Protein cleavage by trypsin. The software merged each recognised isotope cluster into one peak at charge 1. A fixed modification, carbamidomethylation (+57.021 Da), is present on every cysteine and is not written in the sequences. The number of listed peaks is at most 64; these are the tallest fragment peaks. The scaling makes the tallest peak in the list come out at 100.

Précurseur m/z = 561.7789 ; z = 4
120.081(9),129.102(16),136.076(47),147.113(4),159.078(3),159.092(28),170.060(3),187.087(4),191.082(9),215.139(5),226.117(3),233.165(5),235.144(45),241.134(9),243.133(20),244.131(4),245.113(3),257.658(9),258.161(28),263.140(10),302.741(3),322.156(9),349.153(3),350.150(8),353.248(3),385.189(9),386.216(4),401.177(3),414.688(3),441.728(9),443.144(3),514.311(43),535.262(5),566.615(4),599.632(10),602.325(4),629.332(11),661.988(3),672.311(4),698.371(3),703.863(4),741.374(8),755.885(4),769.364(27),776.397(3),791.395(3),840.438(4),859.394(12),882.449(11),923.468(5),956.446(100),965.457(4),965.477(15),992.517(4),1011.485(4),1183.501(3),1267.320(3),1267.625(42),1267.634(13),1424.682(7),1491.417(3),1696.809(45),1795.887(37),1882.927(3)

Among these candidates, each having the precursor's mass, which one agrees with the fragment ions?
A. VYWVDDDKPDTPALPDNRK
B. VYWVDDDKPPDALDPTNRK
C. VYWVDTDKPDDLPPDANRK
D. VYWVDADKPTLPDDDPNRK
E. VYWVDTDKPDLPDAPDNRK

Best fit: D
Number of matched b and y ions: 6 for A, 6 for B, 5 for C, 14 for D and 6 for E.

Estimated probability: 0.99
Ion assignments: 129.102 is y1-H2O, 136.076 is imm(Y), 147.113 is y1, 159.092 is imm(W), 215.139 is internal-TL, 235.144 is a2, 244.131 is internal-DK, 257.658 is y4++, 263.140 is b2, 322.156 is internal-YW-CO, 350.150 is internal-YW, 443.144 is internal-PDDD, 514.311 is y4, 535.262 is y9++, 629.332 is y5, 698.371 is y12++, 755.885 is y13++, 791.395 is y14++, 859.394 is y7, 956.446 is y8, 1267.625 is y11, 1696.809 is y15, 1795.887 is y16